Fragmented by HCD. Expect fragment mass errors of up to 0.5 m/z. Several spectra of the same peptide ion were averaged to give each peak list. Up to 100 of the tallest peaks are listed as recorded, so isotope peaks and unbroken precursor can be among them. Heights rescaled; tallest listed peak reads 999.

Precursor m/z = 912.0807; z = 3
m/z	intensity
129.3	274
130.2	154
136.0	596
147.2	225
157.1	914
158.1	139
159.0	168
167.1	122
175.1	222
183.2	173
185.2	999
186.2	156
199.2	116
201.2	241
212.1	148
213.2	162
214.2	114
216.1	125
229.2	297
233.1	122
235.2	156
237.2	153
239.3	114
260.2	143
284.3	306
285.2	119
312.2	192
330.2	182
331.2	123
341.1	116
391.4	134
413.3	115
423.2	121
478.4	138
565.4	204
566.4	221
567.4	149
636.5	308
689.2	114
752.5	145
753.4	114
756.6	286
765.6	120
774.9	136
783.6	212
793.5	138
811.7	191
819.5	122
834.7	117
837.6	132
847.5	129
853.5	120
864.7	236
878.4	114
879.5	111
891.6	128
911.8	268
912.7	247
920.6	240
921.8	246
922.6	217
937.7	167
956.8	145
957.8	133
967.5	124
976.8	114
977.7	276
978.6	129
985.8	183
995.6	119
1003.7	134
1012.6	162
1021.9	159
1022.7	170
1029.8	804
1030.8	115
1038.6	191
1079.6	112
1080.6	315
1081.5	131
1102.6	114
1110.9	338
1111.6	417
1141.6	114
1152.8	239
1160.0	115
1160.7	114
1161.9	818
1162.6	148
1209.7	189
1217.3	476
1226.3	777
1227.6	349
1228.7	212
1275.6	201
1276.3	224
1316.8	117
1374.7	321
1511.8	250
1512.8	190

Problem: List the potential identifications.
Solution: ALVETYSQDSEHFFC[Carbamidomethyl]HFASSMIK
Estimated probability: 99%

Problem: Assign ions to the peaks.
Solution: 185.2 b2, 157.1 a2, 1161.9 y19++, 1029.8 y17++, 1226.3 y20++, 136.0 imm(Y), 1217.3 y20-H2O++, 1227.6 y10, 1110.9 y18++, 1374.7 y11, 1080.6 y9, 636.5 y6, 284.3 b3, 756.6 y12++, 1511.8 y12, 920.6 y8, 864.7 y14++, 147.2 y1, 783.6 y7, 1228.7 y10 M+1, 565.4 y5, 1275.6 y21++, 1512.8 y12 M+1, 260.2 y2, 478.4 y4, 391.4 y3, 1081.5 y9 M+1, 967.5 b16-H2O++, 413.3 b4

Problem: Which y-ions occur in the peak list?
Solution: y1, y2, y3, y4, y5, y6, y7, y8, y9, y10, y11, y12, y14, y17, y18, y19, y20 and y21.